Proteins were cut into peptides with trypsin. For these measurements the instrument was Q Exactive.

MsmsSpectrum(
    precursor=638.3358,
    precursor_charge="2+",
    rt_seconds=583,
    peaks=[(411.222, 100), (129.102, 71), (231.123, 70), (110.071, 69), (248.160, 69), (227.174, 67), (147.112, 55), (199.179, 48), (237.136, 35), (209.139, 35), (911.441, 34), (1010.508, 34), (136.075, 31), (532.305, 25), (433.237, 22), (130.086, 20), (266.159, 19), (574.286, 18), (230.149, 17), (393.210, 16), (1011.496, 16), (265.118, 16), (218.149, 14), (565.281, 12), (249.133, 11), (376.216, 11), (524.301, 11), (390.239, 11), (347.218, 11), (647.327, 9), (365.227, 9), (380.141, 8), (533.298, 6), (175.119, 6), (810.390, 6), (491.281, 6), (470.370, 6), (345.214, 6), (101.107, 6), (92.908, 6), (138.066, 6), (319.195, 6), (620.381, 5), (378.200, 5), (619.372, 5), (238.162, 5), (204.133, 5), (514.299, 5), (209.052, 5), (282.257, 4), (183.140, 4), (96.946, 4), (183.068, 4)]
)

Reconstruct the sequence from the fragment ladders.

The precursor sits at m/z 638.3358 with charge 2+, so the neutral mass is 1274.657 Da.

y ions: C-terminus first, starting mass water plus a proton (19.018):
y1 147.112: +128.094 = K
y2 218.149: +71.037 = A
y3 319.195: +101.046 = T
y4 376.216: +57.021 = G
y5 433.237: +57.021 = G
y6 532.305: +99.068 = V
y7 647.327: +115.022 = D
y8 810.390: +163.063 = Y
y9 911.441: +101.051 = T
y10 1010.508: +99.067 = V
What is left from the last y ion to MH+: 265.16 = possibly H + K

b ions read from the N-terminal end; the starting point is a proton (1.007):
b2 266.159: +265.152 = possibly H + K
b3 365.227: +99.068 = V

These steps get as far as (265.152 Da)VTYDVGGTAK, leaving the gaps open.

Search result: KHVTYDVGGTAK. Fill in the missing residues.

265.152 Da is KH, whose residues add up to 265.154.
The whole peptide comes to 1274.662 Da, against 1274.657 measured.

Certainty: confident, 99%
Annotation:
a(1) 101.107
imm H 110.071
y(1)-H2O 129.102
y(1)-NH3 130.086
imm Y 136.075
y(1) 147.112
y(2) 218.149
a(2) 238.162
b(2)-NH3 249.133
b(2) 266.159
y(3) 319.195
b(3)-H2O 347.218
b(3) 365.227
y(4) 376.216
int. TYD 380.141
y(5) 433.237
y(6)-H2O 514.299
y(6) 532.305
b(11)^2 565.281
y(11)^2 574.286
y(7) 647.327
y(8) 810.390
y(9) 911.441
y(10) 1010.508